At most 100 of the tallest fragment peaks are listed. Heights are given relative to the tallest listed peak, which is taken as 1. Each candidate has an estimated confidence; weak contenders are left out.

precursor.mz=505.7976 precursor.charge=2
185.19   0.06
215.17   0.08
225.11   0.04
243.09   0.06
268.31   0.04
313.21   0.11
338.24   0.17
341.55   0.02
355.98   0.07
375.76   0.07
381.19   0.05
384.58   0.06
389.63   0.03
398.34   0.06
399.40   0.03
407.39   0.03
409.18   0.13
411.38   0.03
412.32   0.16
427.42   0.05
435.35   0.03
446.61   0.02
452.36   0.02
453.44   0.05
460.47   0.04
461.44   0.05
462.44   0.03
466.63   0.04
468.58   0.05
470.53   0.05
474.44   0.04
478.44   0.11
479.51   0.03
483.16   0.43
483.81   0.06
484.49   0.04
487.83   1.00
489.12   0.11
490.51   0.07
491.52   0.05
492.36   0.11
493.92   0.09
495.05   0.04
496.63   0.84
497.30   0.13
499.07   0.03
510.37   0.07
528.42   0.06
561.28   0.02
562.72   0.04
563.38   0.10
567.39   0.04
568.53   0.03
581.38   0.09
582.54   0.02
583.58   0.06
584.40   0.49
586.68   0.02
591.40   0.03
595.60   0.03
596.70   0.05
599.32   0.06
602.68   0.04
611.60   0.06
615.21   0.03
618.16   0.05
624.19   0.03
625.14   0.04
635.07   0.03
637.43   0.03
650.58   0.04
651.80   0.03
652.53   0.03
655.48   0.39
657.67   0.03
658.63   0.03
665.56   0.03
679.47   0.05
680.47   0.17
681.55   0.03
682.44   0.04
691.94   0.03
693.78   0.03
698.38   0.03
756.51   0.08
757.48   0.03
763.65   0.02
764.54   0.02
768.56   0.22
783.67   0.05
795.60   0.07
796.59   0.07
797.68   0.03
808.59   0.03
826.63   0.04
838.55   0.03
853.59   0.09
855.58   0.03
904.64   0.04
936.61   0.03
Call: ELLATAVQR(+10.01) (confidence 99%)
Mods: a heavy SILAC label on R9
Chemical formula: C37[13C]6H77N9[15N]4O14
Theoretical neutral mass: 1009.5796 Da
Precursor mass error: +1.1 ppm
Bond coverage: 7 of 8
Precursor neutral mass: 1009.581 Da
Peak identities: 185.19 -> y1, 313.21 -> y2, 412.32 -> y3, 483.16 -> y4, 584.40 -> y5, 655.48 -> y6, 768.56 -> y7, 243.09 -> b2, 528.42 -> b5, 599.32 -> b6, 698.38 -> b7, 567.39 -> y5-17, 637.43 -> y6-18, 338.24 -> b3-18, 510.37 -> b5-18, 581.38 -> b6-18, 680.47 -> b7-18, 808.59 -> b8-18, 215.17 -> a2, 496.63 -> parent-18(2+), 582.54 -> b6-18 isotope, 681.55 -> b7-18 isotope

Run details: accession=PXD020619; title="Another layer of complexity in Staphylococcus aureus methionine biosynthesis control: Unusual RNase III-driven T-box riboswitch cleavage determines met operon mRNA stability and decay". The origin of the sample is Staphylococcus aureus subsp. aureus str. Newman. Enzyme used for proteolysis: trypsin. Fragmentation method: CID. Fragment m/z values are accurate only to about 0.5.